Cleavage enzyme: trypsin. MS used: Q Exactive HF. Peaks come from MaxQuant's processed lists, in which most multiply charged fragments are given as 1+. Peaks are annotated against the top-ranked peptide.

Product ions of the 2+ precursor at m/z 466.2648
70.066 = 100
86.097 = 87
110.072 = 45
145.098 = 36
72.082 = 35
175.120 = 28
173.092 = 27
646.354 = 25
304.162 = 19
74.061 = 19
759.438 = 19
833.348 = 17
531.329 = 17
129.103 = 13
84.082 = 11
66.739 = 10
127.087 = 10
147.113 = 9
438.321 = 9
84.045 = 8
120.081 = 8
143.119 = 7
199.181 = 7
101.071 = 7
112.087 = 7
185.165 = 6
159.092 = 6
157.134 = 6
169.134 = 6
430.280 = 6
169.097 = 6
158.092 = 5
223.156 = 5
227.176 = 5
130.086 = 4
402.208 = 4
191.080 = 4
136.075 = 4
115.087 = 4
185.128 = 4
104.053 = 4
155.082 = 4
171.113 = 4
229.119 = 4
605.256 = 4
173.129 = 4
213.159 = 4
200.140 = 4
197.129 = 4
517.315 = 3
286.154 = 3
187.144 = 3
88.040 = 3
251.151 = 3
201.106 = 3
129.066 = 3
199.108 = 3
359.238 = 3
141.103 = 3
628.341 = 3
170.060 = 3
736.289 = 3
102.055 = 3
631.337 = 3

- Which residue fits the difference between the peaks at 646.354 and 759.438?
  The distance between the peaks is 113.084, which fits the residue mass of leucine or isoleucine (L/I), 113.084.

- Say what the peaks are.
  175.120: y1+ | 359.238: y3+ | 430.280: y4+ | 531.329: y5+ | 646.354: y6+ | 759.438: y7+ | 173.092: b2+ | 158.092: y1-NH3+ | 628.341: y6-H2O+ | 155.082: b2-H2O+ | 74.061: a1+ | 145.098: a2+ | 86.097: immonium L/I | 88.040: immonium D | 112.087: immonium R-NH3

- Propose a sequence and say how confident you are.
  TALDTAIAR [confident, 99%]

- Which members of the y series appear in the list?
  y1, y3, y4, y5, y6 and y7.

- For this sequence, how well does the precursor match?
  We calculate m/z 466.2640, so the error is +1.7 ppm.

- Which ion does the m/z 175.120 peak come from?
  That's y1+ at m/z 175.120, in other words the last residue (R), charge 1+.

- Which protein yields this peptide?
  Uncharacterized protein (SRIMR7_36810, A0ABY3ZBN4), residues 249 to 257.